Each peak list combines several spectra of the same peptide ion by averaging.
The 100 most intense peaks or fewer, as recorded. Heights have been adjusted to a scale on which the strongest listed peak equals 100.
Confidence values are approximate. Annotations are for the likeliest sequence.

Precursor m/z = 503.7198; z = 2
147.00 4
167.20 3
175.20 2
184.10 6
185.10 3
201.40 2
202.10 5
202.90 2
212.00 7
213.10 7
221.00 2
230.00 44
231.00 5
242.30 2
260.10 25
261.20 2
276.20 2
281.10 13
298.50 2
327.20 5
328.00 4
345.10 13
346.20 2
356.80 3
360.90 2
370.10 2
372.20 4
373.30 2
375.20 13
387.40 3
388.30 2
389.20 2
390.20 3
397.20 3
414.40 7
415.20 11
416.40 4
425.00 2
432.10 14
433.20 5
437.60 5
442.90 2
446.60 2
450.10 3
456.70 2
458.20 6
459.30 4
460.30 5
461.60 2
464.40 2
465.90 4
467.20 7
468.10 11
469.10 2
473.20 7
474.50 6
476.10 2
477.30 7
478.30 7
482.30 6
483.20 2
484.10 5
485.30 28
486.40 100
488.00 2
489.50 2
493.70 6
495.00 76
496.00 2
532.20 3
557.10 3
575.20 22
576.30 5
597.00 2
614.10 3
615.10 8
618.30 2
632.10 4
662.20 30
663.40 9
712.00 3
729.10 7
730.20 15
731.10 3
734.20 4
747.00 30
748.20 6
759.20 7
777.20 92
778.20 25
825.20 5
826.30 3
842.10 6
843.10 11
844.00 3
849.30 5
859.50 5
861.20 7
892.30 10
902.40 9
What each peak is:
  147.00 y1
  212.00 b2-H2O
  230.00 b2
  260.10 y2
  345.10 b3
  375.20 y3
  432.10 b4
  433.20 b4 iso1
  495.00 precursor-H2O^2
  575.20 y5
  576.30 y5 iso1
  614.10 b6-H2O
  615.10 b6-NH3
  632.10 b6
  662.20 y6
  729.10 b7-H2O
  730.20 b7-NH3
  731.10 b7-NH3 iso1
  777.20 y7
  778.20 y7 iso1
  892.30 y8
Rank 1: NDDSAEDIK
ID confidence: very strong, 99%
Formula: C39H63N11O20
Monoisotopic mass: 1005.4251 Da
Matched intensity: 47%
Bond coverage: 7 of 8
Protein's organism: Schizosaccharomyces pombe

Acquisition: This sample is of Schizosaccharomyces pombe origin. Acquired with CID fragmentation. Fragment masses are of low resolution, good to about 0.5 m/z.